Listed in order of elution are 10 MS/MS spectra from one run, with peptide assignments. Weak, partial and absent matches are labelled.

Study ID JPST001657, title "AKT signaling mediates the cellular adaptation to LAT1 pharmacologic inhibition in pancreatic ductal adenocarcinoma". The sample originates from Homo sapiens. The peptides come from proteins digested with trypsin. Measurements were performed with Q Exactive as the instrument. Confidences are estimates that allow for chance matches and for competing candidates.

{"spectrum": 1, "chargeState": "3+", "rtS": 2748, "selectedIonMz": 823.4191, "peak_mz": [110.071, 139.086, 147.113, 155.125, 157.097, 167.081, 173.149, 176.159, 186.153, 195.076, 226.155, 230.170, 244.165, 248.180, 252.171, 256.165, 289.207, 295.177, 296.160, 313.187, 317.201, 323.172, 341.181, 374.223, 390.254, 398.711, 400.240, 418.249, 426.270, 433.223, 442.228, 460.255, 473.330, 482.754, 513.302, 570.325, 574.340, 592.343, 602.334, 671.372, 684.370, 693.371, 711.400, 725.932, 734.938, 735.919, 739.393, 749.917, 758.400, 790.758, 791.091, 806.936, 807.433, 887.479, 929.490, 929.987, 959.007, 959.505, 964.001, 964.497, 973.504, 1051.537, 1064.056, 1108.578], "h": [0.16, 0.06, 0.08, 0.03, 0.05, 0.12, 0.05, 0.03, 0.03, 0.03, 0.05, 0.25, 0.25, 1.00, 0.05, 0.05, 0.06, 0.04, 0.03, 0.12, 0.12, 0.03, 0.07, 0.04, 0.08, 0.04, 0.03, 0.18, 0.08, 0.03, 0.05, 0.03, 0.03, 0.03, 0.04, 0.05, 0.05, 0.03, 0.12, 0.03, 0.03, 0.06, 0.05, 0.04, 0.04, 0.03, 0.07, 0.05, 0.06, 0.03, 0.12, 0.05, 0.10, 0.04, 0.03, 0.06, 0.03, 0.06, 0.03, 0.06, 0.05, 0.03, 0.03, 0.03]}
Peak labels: immonium H (110.071), cleaved tag (230.170), a1 (289.207), b1 (317.201), a2 (390.254), b6^2+ (398.711), b2-H2O (400.240), b2 (418.249), b7-H3PO4^2+ (433.223), y2 (473.330), b8-H3PO4^2+ (482.754), a4 (574.340), b4 (602.334), a5 (711.400), b5 (739.393), precursor-H3PO4^3+ (790.758), b8-H3PO4 (964.497), b9-H3PO4 (1051.537)
Peptide matches:
1) (+229.16)-STPSHGS(+79.97)VSSLNSTGSLSPK(+229.16) (low)
2) (+229.16)-STPSHGSVSSLNS(+79.97)TGSLSPK(+229.16) (very low)
3) (+229.16)-STPSHGSVSSLNST(+79.97)GSLSPK(+229.16) (very low)
4) (+229.16)-STPSHGSVSS(+79.97)LNSTGSLSPK(+229.16) (very low)

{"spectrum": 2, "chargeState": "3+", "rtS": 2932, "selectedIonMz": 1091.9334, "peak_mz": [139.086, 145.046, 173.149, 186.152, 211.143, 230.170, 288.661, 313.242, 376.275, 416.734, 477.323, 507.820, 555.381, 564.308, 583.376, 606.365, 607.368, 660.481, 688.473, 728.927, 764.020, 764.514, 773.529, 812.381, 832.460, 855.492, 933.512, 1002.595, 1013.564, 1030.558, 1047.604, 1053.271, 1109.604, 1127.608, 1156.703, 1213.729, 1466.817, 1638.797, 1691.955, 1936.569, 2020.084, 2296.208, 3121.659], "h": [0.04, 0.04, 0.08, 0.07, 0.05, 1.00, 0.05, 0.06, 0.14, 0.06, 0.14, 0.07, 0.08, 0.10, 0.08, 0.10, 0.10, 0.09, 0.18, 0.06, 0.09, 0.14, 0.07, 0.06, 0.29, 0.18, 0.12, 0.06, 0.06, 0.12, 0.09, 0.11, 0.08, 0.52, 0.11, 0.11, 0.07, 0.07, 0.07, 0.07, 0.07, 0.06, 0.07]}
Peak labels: cleaved tag (230.170), y1 (376.275), y5^2+ (416.734), y2 (477.323), b5^2+ (507.820), y8^2+ (564.308), int PQK(+229.16) (583.376), y3 (606.365), b8^2+ (607.368), a2 (660.481), b2 (688.473), y5 (832.460), y11^2+ (855.492), y6 (933.512), y7 (1030.558), y8-H2O (1109.604), y8 (1127.608), b7 (1156.703), b8 (1213.729), b11-H3PO4 (1466.817), b13-H3PO4 (1691.955), y15-H3PO4 (2020.084)
Peptide matches:
1) (+229.16)-TK(+229.16)PTQAAGPSS(+79.97)PQK(+229.16)PPTPEETK(+229.16) (fairly high)
2) (+229.16)-TK(+229.16)PTQAAGPS(+79.97)SPQK(+229.16)PPTPEETK(+229.16) (very low)
Elemental formula: C130[13C]16H242N31[15N]4O46P; Bonds covered: 12 of 21; Residues whose order the peaks leave open: T1-K2, P3-Q5, P9-S11, P12-K14, P18-E19

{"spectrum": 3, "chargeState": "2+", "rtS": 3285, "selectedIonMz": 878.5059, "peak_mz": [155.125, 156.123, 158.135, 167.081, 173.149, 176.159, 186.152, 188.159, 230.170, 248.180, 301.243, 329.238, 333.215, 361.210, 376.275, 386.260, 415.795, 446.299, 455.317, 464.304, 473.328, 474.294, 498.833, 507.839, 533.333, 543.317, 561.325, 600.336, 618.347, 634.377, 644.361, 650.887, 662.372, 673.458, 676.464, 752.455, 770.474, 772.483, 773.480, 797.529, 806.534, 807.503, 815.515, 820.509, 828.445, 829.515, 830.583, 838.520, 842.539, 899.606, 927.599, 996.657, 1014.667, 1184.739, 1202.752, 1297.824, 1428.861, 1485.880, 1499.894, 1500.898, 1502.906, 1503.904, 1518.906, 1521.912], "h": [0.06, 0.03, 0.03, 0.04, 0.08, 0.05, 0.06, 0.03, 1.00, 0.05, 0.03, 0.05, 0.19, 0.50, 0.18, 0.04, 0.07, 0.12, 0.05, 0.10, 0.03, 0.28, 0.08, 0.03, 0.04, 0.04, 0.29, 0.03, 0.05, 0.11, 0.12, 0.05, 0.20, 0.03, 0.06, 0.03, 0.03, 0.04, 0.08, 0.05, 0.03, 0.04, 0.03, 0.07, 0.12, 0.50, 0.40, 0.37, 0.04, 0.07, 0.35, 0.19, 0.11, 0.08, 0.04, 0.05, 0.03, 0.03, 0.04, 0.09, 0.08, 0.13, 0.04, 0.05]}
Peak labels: cleaved tag (230.170), a1 (333.215), b1 (361.210), y1 (376.275), a2 (446.299), int PK(+229.16) (455.317), b2 (474.294), y5-H3PO4^2+ (498.833), a3 (533.333), b3-H2O (543.317), b3 (561.325), a4 (634.377), b4-H2O (644.361), b4 (662.372), b6-H3PO4 (828.445), precursor-H3PO4^2+ (829.515), y3 (830.583), y4-H3PO4 (899.606), y5-H3PO4 (996.657), y7-H3PO4 (1184.739), y8-H3PO4 (1297.824)
Peptide matches:
1) (+229.16)-MISTPS(+79.97)PK(+229.16)K(+229.16) (high)
Elemental formula: C67[13C]12H138N14[15N]3O22PS; Bonds covered: 6 of 8; Residues whose order the peaks leave open: P5-S6, P7-K8

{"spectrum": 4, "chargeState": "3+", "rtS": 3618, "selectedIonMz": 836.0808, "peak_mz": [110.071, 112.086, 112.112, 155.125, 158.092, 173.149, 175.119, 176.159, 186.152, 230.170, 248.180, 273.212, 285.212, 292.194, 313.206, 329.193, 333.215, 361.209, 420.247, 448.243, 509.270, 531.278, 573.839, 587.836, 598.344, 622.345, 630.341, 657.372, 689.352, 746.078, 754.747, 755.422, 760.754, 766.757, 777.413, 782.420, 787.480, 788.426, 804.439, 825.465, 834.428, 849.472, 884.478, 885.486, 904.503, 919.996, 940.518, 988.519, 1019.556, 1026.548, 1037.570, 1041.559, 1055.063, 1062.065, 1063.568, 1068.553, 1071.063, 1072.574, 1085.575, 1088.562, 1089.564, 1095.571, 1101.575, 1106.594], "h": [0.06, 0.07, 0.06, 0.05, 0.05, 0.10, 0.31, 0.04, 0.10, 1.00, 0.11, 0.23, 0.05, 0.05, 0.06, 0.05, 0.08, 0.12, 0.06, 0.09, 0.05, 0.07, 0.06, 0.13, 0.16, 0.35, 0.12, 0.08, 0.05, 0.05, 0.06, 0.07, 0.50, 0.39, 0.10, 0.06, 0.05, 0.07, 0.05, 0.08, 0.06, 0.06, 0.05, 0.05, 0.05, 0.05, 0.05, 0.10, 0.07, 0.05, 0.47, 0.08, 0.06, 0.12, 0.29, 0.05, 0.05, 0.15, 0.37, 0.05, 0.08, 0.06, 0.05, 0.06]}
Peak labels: immonium R-NH3 (112.086), y1-NH3 (158.092), y1 (175.119), cleaved tag (230.170), y7 (804.439), y15-NH3^2+ (849.472), y9 (988.519), y10-NH3 (1068.553), y10 (1085.575)
Peptide matches:
1) (+229.16)-M(+15.99)S(+79.97)M(+15.99)TGAGK(+229.16)SPPSVQSLAMR (very low)
2) (+229.16)-M(+15.99)SM(+15.99)TGAGK(+229.16)S(+79.97)PPSVQSLAMR (very low)
3) (+229.16)-M(+15.99)SM(+15.99)T(+79.97)GAGK(+229.16)SPPSVQSLAMR (very low)

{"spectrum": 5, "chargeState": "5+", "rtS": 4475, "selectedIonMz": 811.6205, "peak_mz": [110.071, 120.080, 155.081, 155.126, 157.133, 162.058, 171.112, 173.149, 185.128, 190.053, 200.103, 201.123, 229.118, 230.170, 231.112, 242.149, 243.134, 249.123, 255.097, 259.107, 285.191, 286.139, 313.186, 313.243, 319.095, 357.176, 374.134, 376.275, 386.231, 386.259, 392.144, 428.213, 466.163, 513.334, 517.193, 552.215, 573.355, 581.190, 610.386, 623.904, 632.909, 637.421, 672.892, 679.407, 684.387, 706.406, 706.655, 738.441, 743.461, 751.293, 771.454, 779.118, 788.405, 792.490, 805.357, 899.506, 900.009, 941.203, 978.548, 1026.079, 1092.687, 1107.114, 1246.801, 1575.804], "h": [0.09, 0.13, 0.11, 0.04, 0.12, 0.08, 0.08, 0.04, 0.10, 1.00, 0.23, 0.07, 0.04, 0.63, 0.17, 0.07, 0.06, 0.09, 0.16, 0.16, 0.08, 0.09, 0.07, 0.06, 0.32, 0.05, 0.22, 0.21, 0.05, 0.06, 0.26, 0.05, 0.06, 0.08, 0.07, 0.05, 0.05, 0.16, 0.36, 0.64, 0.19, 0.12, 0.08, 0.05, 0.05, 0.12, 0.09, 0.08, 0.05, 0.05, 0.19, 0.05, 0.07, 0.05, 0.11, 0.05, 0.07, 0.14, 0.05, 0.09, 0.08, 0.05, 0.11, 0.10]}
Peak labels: immonium H (110.071), immonium F (120.080), int PG (155.081), int AL-CO (157.133), a1 (162.058), int LG (171.112), int AL (185.128), b1 (190.053), int GAA (200.103), int DL-CO (201.123), int DL (229.118), cleaved tag (230.170), int LGA (242.149), int LE (243.134), b2-CH4SO (255.097), int DLG (286.139), int LGAA (313.186), b2 (319.095), int DLGA (357.176), int EFD-H2O (374.134), y1 (376.275), int EFD (392.144), b3 (466.163), y2 (513.334), b4-CH4SO (517.193), int SQK(+229.16) (573.355), b4 (581.190), y3 (610.386), y7-H3PO4^2+ (623.904), y7^2+ (672.892), y4-H3PO4 (679.407), y10-H3PO4^2+ (738.441), b6 (751.293), int PTSQK(+229.16) (771.454), y5-H3PO4 (792.490), y14-H3PO4^2+ (899.506), y14-H3PO4^2+ iso1 (900.009), y17-H3PO4^2+ (1026.079), y7-H3PO4 (1246.801)
Peptide matches:
1) (+42.01)-M(+15.99)EFDLGAALEPTSQK(+229.16)PGVGAGHGGDPK(+229.16)LS(+79.97)PHK(+229.16) (fairly high)
Elemental formula: C167[13C]12H285N43[15N]3O56PS; Bonds covered: 9 of 31; Residues whose order the peaks leave open: L5-G6, A7-D25, P26-S29

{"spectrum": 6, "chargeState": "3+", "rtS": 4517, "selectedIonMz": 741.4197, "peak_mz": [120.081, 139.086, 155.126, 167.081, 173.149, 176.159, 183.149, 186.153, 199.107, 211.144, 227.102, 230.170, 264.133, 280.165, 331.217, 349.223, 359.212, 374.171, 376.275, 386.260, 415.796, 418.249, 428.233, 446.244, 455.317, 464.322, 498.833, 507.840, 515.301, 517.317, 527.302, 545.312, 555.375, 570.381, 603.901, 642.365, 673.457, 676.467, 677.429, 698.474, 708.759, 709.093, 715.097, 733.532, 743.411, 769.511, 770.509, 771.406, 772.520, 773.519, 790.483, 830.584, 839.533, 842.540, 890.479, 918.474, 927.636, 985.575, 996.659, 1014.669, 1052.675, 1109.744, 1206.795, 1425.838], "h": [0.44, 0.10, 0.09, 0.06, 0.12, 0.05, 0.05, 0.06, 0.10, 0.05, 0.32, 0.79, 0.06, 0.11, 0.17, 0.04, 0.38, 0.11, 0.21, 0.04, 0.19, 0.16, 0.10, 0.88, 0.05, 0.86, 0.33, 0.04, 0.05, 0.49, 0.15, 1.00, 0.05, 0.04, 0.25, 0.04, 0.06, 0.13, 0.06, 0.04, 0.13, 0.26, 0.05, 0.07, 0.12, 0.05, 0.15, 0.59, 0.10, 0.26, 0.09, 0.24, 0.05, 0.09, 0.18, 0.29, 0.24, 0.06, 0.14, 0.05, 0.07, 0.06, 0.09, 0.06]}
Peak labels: immonium F (120.081), int PL-CO (183.149), int PE-CO (199.107), int PL (211.144), int PE (227.102), cleaved tag (230.170), a1 (331.217), b1 (359.212), int PEF (374.171), y1 (376.275), y3^2+ (415.796), a2 (418.249), b2-H2O (428.233), b2 (446.244), int PK(+229.16) (455.317), y4^2+ (464.322), y5-H3PO4^2+ (498.833), a3 (517.317), b3-H2O (527.302), b3 (545.312), y6-H3PO4^2+ (555.375), y7-H3PO4^2+ (603.901), b4 (642.365), y8-H3PO4^2+ (677.429), precursor-H3PO4^3+ (708.759), precursor-H3PO4^3+ iso1 (709.093), y2 (733.532), a5 (743.411), b5 (771.406), y10-H3PO4^2+ (790.483), y3 (830.584), a6 (890.479), b6 (918.474), y4 (927.636), y5-H3PO4 (996.659), y6-H3PO4 (1109.744), y7-H3PO4 (1206.795)
Peptide matches:
1) (+229.16)-ESVPEFPLS(+79.97)PPK(+229.16)K(+229.16) (high)
Elemental formula: C92[13C]12H168N18[15N]3O29P; Bonds covered: 10 of 12; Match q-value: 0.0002; Residues whose order the peaks leave open: P7-S9

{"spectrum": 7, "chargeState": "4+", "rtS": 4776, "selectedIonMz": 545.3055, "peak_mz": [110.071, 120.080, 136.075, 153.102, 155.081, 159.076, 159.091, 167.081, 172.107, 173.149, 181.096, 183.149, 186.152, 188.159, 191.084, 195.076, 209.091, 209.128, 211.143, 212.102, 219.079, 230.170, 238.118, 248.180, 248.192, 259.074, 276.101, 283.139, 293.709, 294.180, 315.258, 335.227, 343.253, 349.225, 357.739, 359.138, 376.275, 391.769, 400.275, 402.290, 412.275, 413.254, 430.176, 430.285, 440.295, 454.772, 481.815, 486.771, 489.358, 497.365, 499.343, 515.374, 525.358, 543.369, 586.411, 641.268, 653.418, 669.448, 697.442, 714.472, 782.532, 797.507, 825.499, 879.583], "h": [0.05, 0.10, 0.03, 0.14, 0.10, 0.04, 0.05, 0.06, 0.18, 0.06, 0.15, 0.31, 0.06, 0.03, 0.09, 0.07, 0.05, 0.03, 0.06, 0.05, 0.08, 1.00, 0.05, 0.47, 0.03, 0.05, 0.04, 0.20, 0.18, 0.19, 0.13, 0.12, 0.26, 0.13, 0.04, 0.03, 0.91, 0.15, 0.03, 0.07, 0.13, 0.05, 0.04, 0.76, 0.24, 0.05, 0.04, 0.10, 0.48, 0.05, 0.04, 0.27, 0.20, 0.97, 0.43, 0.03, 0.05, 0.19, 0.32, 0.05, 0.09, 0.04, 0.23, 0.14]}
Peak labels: int PG (155.081), int GT (159.076), int LP-CO (183.149), int M(+15.99)A-CO (191.084), int LP (211.143), int M(+15.99)A (219.079), cleaved tag (230.170), int QM(+15.99) (276.101), int PGQ (283.139), y3^2+ (293.709), a1 (315.258), y4-H3PO4^2+ (335.227), b1 (343.253), y1 (376.275), y5-H3PO4^2+ (391.769), a2 (402.290), b2-H2O (412.275), int PGQM(+15.99) (430.176), b2 (430.285), y6-H3PO4^2+ (440.295), y2 (489.358), a3 (515.374), b3-H2O (525.358), b3 (543.369), y3 (586.411), y4-H3PO4 (669.448), b5 (697.442), y5-H3PO4 (782.532), a6 (797.507), b6 (825.499), y6-H3PO4 (879.583)
Peptide matches:
1) (+229.16)-ISLPGQM(+15.99)AGTPIT(+79.97)PLK(+229.16) (high)
Elemental formula: C89[13C]8H167N20[15N]2O29PS; Bonds covered: 8 of 15; Residues whose order the peaks leave open: P4-G5, M7-T13

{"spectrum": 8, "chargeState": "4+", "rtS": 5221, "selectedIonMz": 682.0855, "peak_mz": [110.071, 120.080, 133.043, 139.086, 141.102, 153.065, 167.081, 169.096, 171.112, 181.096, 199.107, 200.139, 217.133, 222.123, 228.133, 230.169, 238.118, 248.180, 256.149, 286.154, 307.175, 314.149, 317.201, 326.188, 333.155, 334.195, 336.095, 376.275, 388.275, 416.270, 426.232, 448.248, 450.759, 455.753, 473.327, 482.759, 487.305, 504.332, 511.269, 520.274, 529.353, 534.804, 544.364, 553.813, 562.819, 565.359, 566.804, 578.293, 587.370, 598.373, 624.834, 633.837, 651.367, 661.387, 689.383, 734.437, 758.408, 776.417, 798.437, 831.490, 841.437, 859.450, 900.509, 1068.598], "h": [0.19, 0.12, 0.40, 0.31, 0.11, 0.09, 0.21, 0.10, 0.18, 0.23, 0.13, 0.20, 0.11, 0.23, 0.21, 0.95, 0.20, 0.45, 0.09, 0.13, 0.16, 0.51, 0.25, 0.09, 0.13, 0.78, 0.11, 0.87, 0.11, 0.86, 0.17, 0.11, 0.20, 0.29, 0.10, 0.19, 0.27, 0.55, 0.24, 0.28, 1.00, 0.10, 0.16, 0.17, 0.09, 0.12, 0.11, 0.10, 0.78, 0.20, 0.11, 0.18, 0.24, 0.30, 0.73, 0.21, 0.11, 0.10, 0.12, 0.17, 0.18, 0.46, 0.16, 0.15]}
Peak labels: immonium F (120.080), immonium C(cam) (133.043), cleaved tag (230.169), b1 (317.201), y3^2+ (326.188), int PAS(+79.97) (336.095), y1 (376.275), a2 (388.275), b2 (416.270), int PTIN (426.232), y5^2+ (448.248), y6-H3PO4^2+ (482.759), y2-NH3 (487.305), y2 (504.332), b3 (529.353), y8-H3PO4^2+ (566.804), y3-CH4SO (587.370), y3 (651.367), a4 (661.387), b4 (689.383), y4-CH4SO (734.437), b5-H2O (758.408), b5 (776.417), y4 (798.437), y5-CH4SO (831.490), b6-H3PO4 (859.450)
Peptide matches:
1) (+229.16)-SVLC(+57.02)ST(+79.97)PTINIPAS(+79.97)PFM(+15.99)QK(+229.16) (fairly high)
Elemental formula: C108[13C]8H193N25[15N]2O39P2S2; Bonds covered: 10 of 18; Residues whose order the peaks leave open: T6-S14

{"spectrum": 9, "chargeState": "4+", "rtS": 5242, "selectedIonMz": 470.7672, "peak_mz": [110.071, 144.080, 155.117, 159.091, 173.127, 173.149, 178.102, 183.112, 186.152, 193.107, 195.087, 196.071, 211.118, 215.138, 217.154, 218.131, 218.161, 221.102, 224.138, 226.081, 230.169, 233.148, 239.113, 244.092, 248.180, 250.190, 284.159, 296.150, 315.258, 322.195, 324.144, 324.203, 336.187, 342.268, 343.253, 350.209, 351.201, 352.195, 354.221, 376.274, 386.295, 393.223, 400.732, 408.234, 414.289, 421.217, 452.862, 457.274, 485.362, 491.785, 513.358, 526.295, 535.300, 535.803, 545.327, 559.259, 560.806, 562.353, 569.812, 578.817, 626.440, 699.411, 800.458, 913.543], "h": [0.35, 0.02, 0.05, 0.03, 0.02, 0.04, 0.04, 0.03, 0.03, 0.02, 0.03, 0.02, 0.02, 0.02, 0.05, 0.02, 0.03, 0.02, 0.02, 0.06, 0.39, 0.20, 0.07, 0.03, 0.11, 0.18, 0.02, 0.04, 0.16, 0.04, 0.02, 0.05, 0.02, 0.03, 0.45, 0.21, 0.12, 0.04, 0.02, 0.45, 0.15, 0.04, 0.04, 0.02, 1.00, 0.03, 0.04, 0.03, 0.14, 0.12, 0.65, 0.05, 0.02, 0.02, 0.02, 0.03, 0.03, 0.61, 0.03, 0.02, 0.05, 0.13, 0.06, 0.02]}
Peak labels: immonium H (110.071), immonium W (159.091), int TH-CO (211.118), int LT (215.138), int TH-H2O (221.102), cleaved tag (230.169), int TH (239.113), int HW-CO (296.150), a1 (315.258), int HW (324.144), b1 (343.253), y3^2+ (350.209), int LTH (352.195), y1 (376.274), a2 (386.295), y4^2+ (400.732), b2 (414.289), y5^2+ (457.274), a3 (485.362), y6-H3PO4^2+ (491.785), b3 (513.358), y7-H3PO4^2+ (535.300), y7-H3PO4^2+ iso1 (535.803), y2-NH3 (545.327), y2 (562.353), y8-H3PO4^2+ (578.817), b4 (626.440), y3 (699.411), y4 (800.458), y5 (913.543)
Peptide matches:
1) (+229.16)-LAVLSSS(+79.97)LTHWK(+229.16) (medium)
2) (+229.16)-LAVLSS(+79.97)SLTHWK(+229.16) (very low)

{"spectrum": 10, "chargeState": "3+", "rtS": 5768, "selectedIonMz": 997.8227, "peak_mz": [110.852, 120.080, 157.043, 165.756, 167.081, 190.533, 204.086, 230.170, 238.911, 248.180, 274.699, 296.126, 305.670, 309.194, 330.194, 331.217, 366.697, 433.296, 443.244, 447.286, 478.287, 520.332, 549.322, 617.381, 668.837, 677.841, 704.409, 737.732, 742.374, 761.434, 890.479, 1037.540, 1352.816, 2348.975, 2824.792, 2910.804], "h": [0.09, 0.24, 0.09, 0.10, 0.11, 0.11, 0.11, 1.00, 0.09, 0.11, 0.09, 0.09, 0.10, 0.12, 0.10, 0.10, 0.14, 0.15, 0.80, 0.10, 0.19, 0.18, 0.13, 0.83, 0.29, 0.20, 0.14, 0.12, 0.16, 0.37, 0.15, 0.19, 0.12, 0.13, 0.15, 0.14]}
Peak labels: immonium F (120.080), cleaved tag (230.170), y4^2+ (309.194), y2 (433.296), b3-H3PO4 (443.244), y3 (520.332), y4 (617.381), b11-H3PO4^2+ (668.837), y5 (704.409), b12-H3PO4^2+ (742.374), y6 (761.434), y7 (890.479), y8 (1037.540)
Peptide matches:
1) (+229.16)-SGS(+79.97)PRPTEPTDFLM(+15.99)LFEGSPSGK(+229.16) (fairly high)
Elemental formula: C123[13C]8H206N29[15N]2O44PS; Bonds covered: 7 of 22; Residues whose order the peaks leave open: S1-L15, G22-K23